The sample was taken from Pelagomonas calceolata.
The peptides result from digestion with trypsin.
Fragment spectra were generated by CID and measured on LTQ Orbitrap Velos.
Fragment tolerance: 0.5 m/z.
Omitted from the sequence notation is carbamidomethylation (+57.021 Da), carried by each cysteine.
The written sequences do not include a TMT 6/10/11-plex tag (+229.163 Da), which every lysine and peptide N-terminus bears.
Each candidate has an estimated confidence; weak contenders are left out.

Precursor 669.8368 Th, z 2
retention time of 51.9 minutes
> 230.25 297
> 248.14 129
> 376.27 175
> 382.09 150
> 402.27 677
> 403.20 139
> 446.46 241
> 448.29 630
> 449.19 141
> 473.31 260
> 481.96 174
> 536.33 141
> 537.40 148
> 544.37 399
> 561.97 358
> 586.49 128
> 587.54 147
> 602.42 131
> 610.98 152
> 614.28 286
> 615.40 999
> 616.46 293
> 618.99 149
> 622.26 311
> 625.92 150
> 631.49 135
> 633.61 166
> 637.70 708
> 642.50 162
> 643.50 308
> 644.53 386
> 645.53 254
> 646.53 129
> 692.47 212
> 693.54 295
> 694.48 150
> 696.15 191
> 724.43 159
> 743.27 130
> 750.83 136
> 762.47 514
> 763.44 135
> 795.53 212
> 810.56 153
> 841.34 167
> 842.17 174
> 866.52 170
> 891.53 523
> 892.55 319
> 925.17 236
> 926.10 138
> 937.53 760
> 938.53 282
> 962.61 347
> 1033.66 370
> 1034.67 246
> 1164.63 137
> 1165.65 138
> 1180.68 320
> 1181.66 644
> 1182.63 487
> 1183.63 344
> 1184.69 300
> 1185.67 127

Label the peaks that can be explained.
y4 448.29
y6 724.43
y7 795.53
y8 866.52
y9 937.53
b2 402.27
b3 473.31
b4 544.37
b5 615.40
b6 762.47
b7 891.53
b8 962.61
b9 1033.66
b10 1164.63
b2+i 403.20
y4+i 449.19
b5+i 616.46
b6+i 763.44
b7+i 892.55
y9+i 938.53
b9+i 1034.67

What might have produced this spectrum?
GDAAAFEAAMR (secure)

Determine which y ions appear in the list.
y4, y6, y7, y8 and y9.

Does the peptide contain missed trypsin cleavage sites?
None.

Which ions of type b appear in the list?
b2, b3, b4, b5, b6, b7, b8, b9 and b10.

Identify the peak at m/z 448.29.
The ion y4 accounts for m/z 448.29: the last 4 residues (AAMR), charge 1+.